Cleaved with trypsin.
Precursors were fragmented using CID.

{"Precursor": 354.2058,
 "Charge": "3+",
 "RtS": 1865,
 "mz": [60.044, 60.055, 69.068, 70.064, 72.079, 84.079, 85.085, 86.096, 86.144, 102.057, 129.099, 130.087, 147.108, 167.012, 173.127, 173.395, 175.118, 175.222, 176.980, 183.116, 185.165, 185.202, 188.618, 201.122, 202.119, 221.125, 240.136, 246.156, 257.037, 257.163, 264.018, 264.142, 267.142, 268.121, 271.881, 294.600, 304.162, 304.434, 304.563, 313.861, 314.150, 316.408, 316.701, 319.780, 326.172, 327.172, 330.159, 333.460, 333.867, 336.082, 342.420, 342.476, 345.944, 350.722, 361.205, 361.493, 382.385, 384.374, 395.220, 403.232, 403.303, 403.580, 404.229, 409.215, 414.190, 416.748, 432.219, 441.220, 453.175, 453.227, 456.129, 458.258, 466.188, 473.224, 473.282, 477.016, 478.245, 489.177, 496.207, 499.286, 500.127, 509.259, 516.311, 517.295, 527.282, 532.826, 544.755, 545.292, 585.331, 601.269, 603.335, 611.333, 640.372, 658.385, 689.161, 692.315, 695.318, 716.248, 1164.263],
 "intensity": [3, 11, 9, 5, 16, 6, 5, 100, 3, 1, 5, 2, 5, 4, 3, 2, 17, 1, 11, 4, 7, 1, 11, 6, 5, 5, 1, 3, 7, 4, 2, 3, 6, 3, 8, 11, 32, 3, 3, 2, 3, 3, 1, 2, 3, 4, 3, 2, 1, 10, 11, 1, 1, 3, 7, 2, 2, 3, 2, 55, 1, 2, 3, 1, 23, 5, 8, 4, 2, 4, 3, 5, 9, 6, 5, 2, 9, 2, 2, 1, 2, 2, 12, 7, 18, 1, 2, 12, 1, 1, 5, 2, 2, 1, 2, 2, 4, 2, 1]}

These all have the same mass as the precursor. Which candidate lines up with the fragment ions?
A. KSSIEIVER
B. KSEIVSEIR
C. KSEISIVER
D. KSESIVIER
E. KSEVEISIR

It is C, KSEISIVER. Matches among the b and y ions: 7 for A, 3 for B, 9 for C, 4 for D and 1 for E.

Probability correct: 99%
Peak labels:
* 86.096 = immonium L/I
* 403.232 = y_3
* 304.162 = y_2
* 527.282 = b_5-H2O
* 175.118 = y_1
* 72.079 = immonium V
* 516.311 = y_4
* 545.292 = b_5
* 517.295 = a_5
* 201.122 = int(IS)
* 603.335 = y_5
* 202.119 = y_3^2
* 458.258 = b_4
* 327.172 = b_3-H2O
* 173.127 = int(IS-CO)
* 60.044 = immonium S
* 264.142 = b_5-H2O^2
* 640.372 = b_6-H2O
* 585.331 = y_5-H2O
* 658.385 = b_6
* 499.286 = y_4-NH3